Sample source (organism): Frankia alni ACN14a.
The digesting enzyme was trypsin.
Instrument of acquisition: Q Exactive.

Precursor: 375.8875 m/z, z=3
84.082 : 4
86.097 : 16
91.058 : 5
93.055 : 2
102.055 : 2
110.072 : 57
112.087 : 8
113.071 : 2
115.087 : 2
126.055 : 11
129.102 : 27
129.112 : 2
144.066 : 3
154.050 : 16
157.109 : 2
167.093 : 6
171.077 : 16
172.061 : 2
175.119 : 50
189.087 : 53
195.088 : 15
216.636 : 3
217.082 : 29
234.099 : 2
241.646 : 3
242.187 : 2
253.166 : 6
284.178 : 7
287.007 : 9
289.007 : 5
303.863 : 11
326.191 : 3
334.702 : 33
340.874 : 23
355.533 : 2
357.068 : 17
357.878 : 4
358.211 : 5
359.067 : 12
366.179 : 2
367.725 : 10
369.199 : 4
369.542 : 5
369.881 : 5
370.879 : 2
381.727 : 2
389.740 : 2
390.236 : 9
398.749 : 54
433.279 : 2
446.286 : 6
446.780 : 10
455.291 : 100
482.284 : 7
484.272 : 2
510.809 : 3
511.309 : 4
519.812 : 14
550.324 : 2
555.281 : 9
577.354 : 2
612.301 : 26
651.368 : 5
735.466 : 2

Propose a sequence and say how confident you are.
SELKTHVRR
Confidence: 99%
Lower-ranked matches: n/a

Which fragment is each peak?
K-NH3 immonium: 84.082
L/I immonium: 86.097
E immonium: 102.055
H immonium: 110.072
R-NH3 immonium: 112.087
R immonium: 129.112
y1-H2O: 157.109
y1: 175.119
a2: 189.087
b2: 217.082
int. LK: 242.187
y4^2: 284.178
y7^3: 303.863
y5-NH3^2: 326.191
y5^2: 334.702
p-H2O^3: 369.881
y6-H2O^2: 389.740
y6-NH3^2: 390.236
y6^2: 398.749
y7-H2O^2: 446.286
y7-NH3^2: 446.780
y7^2: 455.291
y8-H2O^2: 510.809
y8^2: 519.812
y4-NH3: 550.324
y5-NH3: 651.368